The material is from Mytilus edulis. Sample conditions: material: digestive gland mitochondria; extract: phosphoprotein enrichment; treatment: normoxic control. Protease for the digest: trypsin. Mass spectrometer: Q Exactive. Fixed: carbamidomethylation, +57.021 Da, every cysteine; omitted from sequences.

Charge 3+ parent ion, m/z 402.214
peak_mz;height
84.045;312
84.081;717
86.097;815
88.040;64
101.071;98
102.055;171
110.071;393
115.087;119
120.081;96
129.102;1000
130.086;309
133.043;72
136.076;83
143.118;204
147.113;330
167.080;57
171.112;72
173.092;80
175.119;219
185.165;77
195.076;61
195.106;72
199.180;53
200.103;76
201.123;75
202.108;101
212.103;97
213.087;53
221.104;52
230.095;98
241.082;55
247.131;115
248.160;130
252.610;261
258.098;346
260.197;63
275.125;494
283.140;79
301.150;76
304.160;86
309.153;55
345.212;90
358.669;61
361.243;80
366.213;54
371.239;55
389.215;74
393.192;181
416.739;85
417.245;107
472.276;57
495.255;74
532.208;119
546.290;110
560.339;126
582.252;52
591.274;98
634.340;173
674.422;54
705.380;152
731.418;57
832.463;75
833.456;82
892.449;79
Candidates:
1) HHPCIAQTLK - 99%
Share of listed intensity explained: 55%; Backbone bonds with an ion: 8 of 9; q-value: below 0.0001; Order not shown by the fragments: none
Identified fragments: 147.11 -> y1; 260.20 -> y2; 361.24 -> y3; 560.34 -> y5; 833.46 -> y7; 275.13 -> b2; 532.21 -> b4; 358.67 -> b6^2+; 129.10 -> y1-18; 130.09 -> y1-17; 472.28 -> y4-17; 247.13 -> a2; 283.14 -> internal AQT-18; 301.15 -> internal AQT; 84.05 -> Imm-Q-17; 84.08 -> Imm-K-17; 86.10 -> Imm-L/I; 101.07 -> Imm-Q; 110.07 -> Imm-H; 133.04 -> Imm-C(cam)